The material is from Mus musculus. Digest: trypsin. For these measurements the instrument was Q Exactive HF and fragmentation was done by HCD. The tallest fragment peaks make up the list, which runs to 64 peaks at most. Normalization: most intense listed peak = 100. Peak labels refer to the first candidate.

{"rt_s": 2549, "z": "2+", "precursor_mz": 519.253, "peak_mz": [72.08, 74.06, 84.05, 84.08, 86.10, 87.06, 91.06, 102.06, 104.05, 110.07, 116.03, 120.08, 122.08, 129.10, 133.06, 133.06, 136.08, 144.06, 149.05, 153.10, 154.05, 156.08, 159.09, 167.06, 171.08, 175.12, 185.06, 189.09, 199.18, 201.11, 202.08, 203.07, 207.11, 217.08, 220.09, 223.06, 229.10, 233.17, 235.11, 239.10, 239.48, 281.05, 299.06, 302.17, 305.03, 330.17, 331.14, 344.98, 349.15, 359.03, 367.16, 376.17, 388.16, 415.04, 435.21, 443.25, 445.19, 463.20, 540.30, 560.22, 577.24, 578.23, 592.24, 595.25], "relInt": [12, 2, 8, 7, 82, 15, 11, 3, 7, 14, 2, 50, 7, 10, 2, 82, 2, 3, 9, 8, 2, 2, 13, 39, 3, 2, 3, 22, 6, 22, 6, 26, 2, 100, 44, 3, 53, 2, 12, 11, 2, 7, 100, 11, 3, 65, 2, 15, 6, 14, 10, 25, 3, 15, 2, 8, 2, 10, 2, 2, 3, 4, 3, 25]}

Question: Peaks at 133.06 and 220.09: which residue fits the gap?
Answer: gap=87.03; residue=serine (S); residue mass=87.03

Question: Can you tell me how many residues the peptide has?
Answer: A total of 9 residues.

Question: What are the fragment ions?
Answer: 133.06: y1 +N; 220.09: y2 +S; 367.16: y3 +F; 595.25: y5 +PM; 217.08: b2 +SE; 330.17: b3 +I; 443.25: b4 +I; 540.30: b5 +P; 116.03: y1-NH3; 202.08: y2-H2O; 203.07: y2-NH3; 349.15: y3-H2O; 577.24: y5-H2O; 578.23: y5-NH3; 189.09: a2; 302.17: a3; 201.11: int(PM-CO); 207.11: int(FS-CO); 229.10: int(PM); 235.11: int(FS); 376.17: int(PMF); 463.20: int(PMFS); 84.05: Imm-E-H2O; 86.10: Imm-L/I; 87.06: Imm-N; 102.06: Imm-E; 104.05: Imm-M; 120.08: Imm-F

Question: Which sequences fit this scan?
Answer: SEIIPMFSN
Estimated confidence: 99%

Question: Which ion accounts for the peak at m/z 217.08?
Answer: m/z 217.08 is assigned as b2, that is, the first 2 residues (SE), charge 1+.

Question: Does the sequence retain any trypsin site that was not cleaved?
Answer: Missed cleavages: none.

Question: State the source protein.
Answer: Serine/threonine-protein phosphatase 2A 65 kDa regulatory subunit A alpha isoform (Ppp2r1a, Q76MZ3), residues 203 to 211.